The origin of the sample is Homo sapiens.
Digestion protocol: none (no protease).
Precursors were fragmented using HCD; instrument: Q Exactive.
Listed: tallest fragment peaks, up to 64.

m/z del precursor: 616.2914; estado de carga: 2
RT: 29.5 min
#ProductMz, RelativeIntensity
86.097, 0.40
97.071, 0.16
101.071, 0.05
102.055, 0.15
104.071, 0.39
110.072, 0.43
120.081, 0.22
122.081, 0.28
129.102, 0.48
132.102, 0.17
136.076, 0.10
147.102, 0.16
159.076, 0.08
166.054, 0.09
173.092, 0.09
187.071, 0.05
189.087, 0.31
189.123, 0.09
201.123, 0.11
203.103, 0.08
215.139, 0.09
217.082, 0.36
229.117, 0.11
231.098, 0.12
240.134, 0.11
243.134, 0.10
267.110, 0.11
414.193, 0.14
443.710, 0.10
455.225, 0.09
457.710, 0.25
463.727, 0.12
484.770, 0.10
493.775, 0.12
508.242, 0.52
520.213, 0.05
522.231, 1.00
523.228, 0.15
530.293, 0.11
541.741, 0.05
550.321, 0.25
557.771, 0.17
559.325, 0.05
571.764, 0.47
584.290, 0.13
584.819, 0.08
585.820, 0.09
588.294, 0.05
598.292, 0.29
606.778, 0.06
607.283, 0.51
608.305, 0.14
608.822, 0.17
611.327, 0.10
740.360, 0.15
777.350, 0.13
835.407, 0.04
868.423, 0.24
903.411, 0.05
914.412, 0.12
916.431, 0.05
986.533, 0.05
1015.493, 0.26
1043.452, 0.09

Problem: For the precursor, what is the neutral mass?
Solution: That works out to 1230.568 Da: (m/z − 1.00728) × 2.

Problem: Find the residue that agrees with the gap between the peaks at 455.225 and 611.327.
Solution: A difference of 156.102 is observed; it matches arginine (R), residue mass 156.101.

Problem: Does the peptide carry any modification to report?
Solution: None to report.

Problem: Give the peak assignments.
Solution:
y2+ +VA	189.123
y4+ +HE	455.225
y5+ +R	611.327
y6+ +E	740.360
y7+ +Q	868.423
y8+ +F	1015.493
b2+ +SE	217.082
b6+	777.350
b7+ +H	914.412
b7++	457.710
b8+ +E	1043.452
b8++	522.231
b9++ +V	571.764
a2+	189.087
precursor-H2O++	607.283
int. EV-CO	201.123
int. EV	229.117
int. HE	267.110
imm. Q	101.071
imm. E	102.055
imm. H	110.072
imm. F	120.081

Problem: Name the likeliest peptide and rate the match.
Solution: SEFQERHEVA
Confidence: almost certain, 99%